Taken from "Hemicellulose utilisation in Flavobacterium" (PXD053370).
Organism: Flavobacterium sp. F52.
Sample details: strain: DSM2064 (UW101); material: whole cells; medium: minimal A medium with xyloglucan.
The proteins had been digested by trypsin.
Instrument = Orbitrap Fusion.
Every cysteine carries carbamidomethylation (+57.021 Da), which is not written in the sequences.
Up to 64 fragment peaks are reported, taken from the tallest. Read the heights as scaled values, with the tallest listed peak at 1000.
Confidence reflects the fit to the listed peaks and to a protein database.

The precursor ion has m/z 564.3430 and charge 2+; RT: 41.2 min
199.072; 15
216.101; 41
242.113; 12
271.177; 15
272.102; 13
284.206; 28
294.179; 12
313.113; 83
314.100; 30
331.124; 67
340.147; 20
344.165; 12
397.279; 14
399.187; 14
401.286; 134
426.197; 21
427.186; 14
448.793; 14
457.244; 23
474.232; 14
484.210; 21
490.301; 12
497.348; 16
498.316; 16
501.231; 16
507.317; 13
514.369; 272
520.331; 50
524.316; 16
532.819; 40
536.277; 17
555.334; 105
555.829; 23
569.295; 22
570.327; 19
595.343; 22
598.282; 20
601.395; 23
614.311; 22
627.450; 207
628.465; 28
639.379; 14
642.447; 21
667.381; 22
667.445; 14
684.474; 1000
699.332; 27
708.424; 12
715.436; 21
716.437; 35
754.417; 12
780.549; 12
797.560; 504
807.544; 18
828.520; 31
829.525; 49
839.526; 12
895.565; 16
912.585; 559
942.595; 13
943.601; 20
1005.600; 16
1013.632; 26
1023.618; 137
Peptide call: NTDLGLLLIR, probability 0.85; or NTDLGLLLLR, probability 0.15
Mods: none
Chemical formula: C50H90N14O15
Bond coverage: 7 of 9
Fragment annotation for the first candidate:
b2-NH3+ 199.072
y2-NH3+ 271.177
b3-H2O+ 313.113
b3-NH3+ 314.100
b3+ 331.124
internal LGLL 397.279
y3+ 401.286
b4-H2O+ 426.197
b4-NH3+ 427.186
y4-NH3+ 497.348
y9-H2O++ 498.316
b5+ 501.231
y9++ 507.317
y4+ 514.369
p-H2O++ 555.334
p-NH3++ 555.829
b6+ 614.311
y5+ 627.450
y6-NH3+ 667.445
y6+ 684.474
y7+ 797.560
y8-NH3+ 895.565
y8+ 912.585
y9+ 1013.632